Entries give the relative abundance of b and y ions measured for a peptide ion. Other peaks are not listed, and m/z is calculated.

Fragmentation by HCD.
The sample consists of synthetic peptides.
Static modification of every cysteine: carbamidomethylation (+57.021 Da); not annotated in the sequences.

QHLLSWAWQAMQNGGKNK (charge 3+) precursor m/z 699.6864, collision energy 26
147.113 30 y1
261.156 33 y2
266.125 23 b2
379.209 8 b3
474.240 10 y9^2+
503.294 14 y5
575.793 8 b9^2+
611.312 8 b10^2+
617.337 28 y6
631.309 26 y11^2+
666.828 26 y12^2+
745.395 33 y7
759.867 33 y13^2+
803.383 65 y14^2+
836.441 39 b7
859.925 54 y15^2+
876.436 40 y8
916.467 100 y16^2+
947.473 61 y9
1075.531 28 y10

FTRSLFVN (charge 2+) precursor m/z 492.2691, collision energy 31
133.061 83 y1
232.129 14 y2
249.123 1 b2
303.174 1 b5^2+
368.211 1 y6^2+
376.708 1 b6^2+
379.198 1 y3
405.224 5 b3
426.242 1 b7^2+
492.257 4 b4
605.341 24 b5
735.415 4 y6
752.409 100 b6
836.462 2 y7
851.477 49 b7

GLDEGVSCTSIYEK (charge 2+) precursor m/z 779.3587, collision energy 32
147.113 15 y1
171.113 32 b2
276.155 15 y2
286.140 48 b3
415.182 6 b4
439.219 54 y3
450.710 1 y7^2+
472.204 6 b5
494.226 2 y8^2+
552.303 14 y4
571.272 5 b6
572.271 1 y10^2+
639.335 17 y5
658.304 2 b7
740.383 17 y6
900.413 21 y7
919.383 1 b9
987.445 100 y8
1086.514 14 y9
1143.535 37 y10
1272.578 8 y11
1282.562 1 b12
1387.605 9 y12